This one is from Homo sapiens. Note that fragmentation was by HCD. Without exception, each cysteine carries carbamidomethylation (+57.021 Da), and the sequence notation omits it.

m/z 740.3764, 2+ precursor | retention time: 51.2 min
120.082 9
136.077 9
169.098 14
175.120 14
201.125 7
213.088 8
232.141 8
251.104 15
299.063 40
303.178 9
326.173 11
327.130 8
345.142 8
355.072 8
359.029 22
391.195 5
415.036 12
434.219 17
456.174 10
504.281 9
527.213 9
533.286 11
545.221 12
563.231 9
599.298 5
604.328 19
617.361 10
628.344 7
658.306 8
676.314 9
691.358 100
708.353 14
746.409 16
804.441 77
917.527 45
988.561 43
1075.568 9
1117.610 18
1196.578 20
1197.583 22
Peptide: SSSTEALISAVMAGR
P(correct): 99%
Alternative assignments: none
PTMs: none
Molecular formula: C60H106N18O23S
Calculated monoisotopic mass: 1478.7399 Da
Protein: Zinc finger and BTB domain-containing protein 46 (ZBTB46, Q86UZ6)
Protein positions: 151-165
Organism: Homo sapiens
Order taken from the database: S1-T4
Annotated peaks: 175.120 -> y1 | 201.125 -> internal-IS | 232.141 -> y2 | 303.178 -> y3 | 345.142 -> b4-H2O | 434.219 -> y4 | 533.286 -> y5 | 545.221 -> b6-H2O | 563.231 -> b6 | 604.328 -> y6 | 658.306 -> b7-H2O | 676.314 -> b7 | 691.358 -> y7 | 804.441 -> y8 | 917.527 -> y9 | 988.561 -> y10 | 1117.610 -> y11